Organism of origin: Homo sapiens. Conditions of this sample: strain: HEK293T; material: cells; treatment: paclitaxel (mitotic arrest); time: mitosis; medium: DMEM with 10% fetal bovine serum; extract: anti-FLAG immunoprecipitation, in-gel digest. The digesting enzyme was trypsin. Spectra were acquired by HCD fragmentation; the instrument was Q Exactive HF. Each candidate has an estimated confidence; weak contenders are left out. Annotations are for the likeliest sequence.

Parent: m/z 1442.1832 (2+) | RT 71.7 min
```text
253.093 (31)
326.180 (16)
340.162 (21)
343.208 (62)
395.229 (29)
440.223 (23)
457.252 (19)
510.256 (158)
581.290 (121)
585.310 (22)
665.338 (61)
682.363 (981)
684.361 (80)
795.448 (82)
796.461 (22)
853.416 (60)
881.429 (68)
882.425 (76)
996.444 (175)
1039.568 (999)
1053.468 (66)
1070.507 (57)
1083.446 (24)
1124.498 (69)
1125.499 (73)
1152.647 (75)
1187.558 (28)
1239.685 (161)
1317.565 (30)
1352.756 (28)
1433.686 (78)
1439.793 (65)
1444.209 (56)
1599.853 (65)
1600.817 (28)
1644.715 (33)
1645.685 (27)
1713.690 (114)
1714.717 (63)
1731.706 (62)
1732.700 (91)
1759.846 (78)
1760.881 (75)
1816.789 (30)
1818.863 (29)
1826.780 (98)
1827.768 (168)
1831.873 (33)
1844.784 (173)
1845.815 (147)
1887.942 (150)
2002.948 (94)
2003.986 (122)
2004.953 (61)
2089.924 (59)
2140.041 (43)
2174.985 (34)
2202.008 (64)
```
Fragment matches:
ion	m/z
int. HD	253.093
y3-NH3	326.180
int. PQN	340.162
y3	343.208
b4	395.229
y4-NH3	440.223
y4	457.252
b5	510.256
b6	581.290
y5	585.310
y6-NH3	665.338
y6	682.363
y7	795.448
a8	853.416
b8	881.429
b8 isotope	882.425
b9	996.444
y9	1039.568
b10	1053.468
y19 2+	1070.507
b11	1124.498
b11 isotope	1125.499
y10	1152.647
y21 2+	1187.558
y11	1239.685
y12	1352.756
parent-NH3 2+	1433.686
y13	1439.793
y14	1599.853
b16-H2O	1713.690
b16	1731.706
b16 isotope	1732.700
y15	1759.846
a17	1816.789
b17-H2O	1826.780
b17-NH3	1827.768
b17	1844.784
y17	1887.942
y18	2002.948
y19	2140.041
b20	2202.008
Top hit: (pyro)-QGLLDAYHDGAC(cam)C(cam)SLSIPFIPQNPAR
Reliability: confident
Mods: cyclisation to pyroglutamate on the N-terminus, carbamidomethylation on C12 and carbamidomethylation on C13
Formula: C126H191N35O39S2
Monoisotopic mass: 2882.3480 Da
Backbone bonds with an ion: 19 of 25
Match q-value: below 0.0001
Source protein: Nuclear RNA export factor 1 (NXF1, Q9UBU9)
Precursor neutral mass: 2882.352 Da